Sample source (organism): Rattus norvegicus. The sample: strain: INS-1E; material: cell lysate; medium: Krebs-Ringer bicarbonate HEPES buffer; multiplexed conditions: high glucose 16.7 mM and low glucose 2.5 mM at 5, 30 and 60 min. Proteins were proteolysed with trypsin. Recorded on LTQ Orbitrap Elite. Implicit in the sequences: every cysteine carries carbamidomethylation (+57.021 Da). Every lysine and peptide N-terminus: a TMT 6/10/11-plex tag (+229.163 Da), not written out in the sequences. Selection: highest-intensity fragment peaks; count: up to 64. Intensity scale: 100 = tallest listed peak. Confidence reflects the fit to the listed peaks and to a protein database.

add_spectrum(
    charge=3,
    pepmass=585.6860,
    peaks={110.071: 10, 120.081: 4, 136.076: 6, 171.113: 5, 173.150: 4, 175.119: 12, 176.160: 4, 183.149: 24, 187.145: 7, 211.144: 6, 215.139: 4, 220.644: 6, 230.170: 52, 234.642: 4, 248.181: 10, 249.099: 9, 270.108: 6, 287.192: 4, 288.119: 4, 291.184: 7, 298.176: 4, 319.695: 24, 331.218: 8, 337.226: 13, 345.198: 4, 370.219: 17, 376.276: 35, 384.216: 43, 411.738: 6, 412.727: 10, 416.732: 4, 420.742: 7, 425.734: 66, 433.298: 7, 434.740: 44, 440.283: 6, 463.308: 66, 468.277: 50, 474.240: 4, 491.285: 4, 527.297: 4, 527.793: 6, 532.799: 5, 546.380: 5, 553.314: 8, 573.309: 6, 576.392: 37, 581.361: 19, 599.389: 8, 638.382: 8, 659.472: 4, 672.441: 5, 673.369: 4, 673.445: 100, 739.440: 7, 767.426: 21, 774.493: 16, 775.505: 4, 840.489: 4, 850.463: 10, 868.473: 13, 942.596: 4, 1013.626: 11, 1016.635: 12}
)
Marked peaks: imm(H) = 110.07, internal LG = 171.11, internal PL-CO = 183.15, internal TL-CO = 187.15, internal PL = 211.14, internal TL = 215.14, cleaved tag = 230.17, b2^2+ = 234.64, internal GET-H2O = 270.11, internal GET = 288.12, b3^2+ = 291.18, internal PLS = 298.18, b4^2+ = 319.70, b1 = 331.22, y4^2+ = 337.23, y1 = 376.28, b5^2+ = 384.22, b6-H2O^2+ = 425.73, b6^2+ = 434.74, a2 = 440.28, y2 = 463.31, b2 = 468.28, b7^2+ = 491.29, b8-H2O^2+ = 532.80, y3 = 576.39, b3 = 581.36, b4 = 638.38, y4 = 673.45, b5 = 767.43, y5 = 774.49, b6-H2O = 850.46, b6 = 868.47
Proposed peptide: THLGETLTPLSK - 0.99
Formula: C73[13C]8H137N17[15N]2O23; Theoretical neutral mass: 1754.0344 Da; Mass error: +1.0 ppm; Cleavages seen: 11 of 11; From protein: Neurosecretory protein VGF (Vgf, P20156); Organism: Rattus norvegicus; Observed mass: 1754.036 Da; Residues the ladder does not order: none